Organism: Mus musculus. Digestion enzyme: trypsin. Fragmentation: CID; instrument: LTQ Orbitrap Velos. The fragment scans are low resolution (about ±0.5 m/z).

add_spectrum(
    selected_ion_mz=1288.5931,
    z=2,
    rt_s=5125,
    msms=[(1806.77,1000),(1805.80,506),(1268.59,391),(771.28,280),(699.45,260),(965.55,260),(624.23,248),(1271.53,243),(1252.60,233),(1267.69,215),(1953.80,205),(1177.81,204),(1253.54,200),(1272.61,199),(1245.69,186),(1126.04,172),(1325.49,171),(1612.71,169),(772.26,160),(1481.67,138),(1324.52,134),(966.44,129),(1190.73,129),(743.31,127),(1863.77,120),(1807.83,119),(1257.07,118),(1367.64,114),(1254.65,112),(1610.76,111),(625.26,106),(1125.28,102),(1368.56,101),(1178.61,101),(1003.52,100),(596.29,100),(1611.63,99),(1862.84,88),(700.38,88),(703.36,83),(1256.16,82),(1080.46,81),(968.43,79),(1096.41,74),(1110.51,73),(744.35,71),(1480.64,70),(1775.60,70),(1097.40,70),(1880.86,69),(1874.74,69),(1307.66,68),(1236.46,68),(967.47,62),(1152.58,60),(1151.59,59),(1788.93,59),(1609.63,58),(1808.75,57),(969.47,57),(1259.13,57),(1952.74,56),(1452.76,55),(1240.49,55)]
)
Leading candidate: C(+125.05)EEHFPVEIDTADYVSSGPSIR
Match probability: 99%
Calculated mass: 2575.1537 Da
Precursor mass error: +7.0 ppm
Matched intensity: 35%
Bonds covered: 11 of 21
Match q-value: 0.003
Order not fixed by the main ion series: C1-E2, E3-H4, P6-V7, Y14-V15, S16-R22
Peak identities: y17 (1805.80), b5 (771.28), y9 (965.55), b4 (624.23), y12 (1252.60), y12 iso1 (1253.54), b5 iso1 (772.26), b10 (1324.52), y9 iso1 (966.44), a5 (743.31), y13 (1367.64), b4 iso1 (625.26), y13 iso1 (1368.56), a4 (596.29), y7 (703.36), y10 (1080.46), b8 (1096.41), y20²⁺ (1110.51), y14 (1480.64), y11 (1151.59), y17-NH3 (1788.93), y15 (1609.63)